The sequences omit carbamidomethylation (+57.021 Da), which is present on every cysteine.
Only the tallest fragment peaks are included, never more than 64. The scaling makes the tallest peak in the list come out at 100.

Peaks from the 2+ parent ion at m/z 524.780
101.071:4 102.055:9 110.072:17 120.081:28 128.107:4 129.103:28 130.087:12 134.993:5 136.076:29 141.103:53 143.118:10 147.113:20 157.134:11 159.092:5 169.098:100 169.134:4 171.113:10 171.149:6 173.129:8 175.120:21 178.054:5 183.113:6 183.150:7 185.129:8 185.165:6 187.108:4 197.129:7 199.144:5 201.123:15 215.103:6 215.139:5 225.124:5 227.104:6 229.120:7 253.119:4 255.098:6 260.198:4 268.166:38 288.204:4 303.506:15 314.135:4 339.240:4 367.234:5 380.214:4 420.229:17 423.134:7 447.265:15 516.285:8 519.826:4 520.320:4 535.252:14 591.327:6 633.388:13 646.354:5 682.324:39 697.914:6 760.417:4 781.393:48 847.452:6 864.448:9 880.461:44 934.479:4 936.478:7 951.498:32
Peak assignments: 120.08 -> F immonium, 129.10 -> y_1-H2O, 130.09 -> y_1-NH3, 141.10 -> a_2, 143.12 -> int AV-CO, 147.11 -> y_1, 169.10 -> b_2, 171.11 -> int AV, 171.15 -> int VV-CO, 199.14 -> int VV, 260.20 -> y_2, 268.17 -> b_3, 339.24 -> a_4, 367.23 -> b_4, 420.23 -> y_3, 423.13 -> int FDC, 535.25 -> y_4, 682.32 -> y_5, 781.39 -> y_6, 880.46 -> y_7, 934.48 -> y_8-NH3, 951.50 -> y_8
Peptide call: PAVVFDCLK, confident
Chemical formula: C48H77N11O13S | Cleavages seen: 8 of 8 | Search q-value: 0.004 | Order not shown by the fragments: none

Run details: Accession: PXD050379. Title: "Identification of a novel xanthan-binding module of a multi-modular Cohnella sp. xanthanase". Organism of origin: Cohnella sp. Culture supernatants in LDS buffer, short NuPAGE run, in-gel trypsin digestion; nanoLC C18 110 min gradient on Q Exactive HF-X, positive DDA HCD; MaxQuant LFQ. Experimental condition: strain: 56 VKM B-36720; genome: JAZDQE000000000; material: culture supernatant (secretome); extract: in-gel tryptic digest. The protease used was trypsin. Ion dissociation was performed by HCD.